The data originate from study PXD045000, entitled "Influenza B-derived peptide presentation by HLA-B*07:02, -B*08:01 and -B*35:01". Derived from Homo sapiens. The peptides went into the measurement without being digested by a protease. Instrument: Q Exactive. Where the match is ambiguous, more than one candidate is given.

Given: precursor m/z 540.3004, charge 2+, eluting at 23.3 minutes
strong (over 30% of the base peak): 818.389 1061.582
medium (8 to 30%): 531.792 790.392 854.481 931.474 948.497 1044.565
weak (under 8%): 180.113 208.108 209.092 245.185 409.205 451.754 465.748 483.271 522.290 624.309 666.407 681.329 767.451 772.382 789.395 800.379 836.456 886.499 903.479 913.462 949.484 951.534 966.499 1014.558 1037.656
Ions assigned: b8-NH3 (818.39), y8 (854.48), precursor-NH3 2+ (531.79), b9 (948.50), b9-NH3 (931.47), b2-H2O (208.11), y9 (951.53), y2 (245.19), b7-NH3 (681.33), b9-H2O 2+ (465.75), y7 (767.45), b8-H2O 2+ (409.21), y6 (666.41), b2-NH3 (209.09), b6-NH3 (624.31)
Proposed sequence: QPSTARGHLL
Estimated probability: 99%
Runners-up: none
Mods: none | Calculated monoisotopic mass: 1078.5883 Da | Mass error: -1.9 ppm | Share of listed intensity explained: 41% | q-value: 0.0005 | Species: Homo sapiens | Stretches of unproven order: A5-H8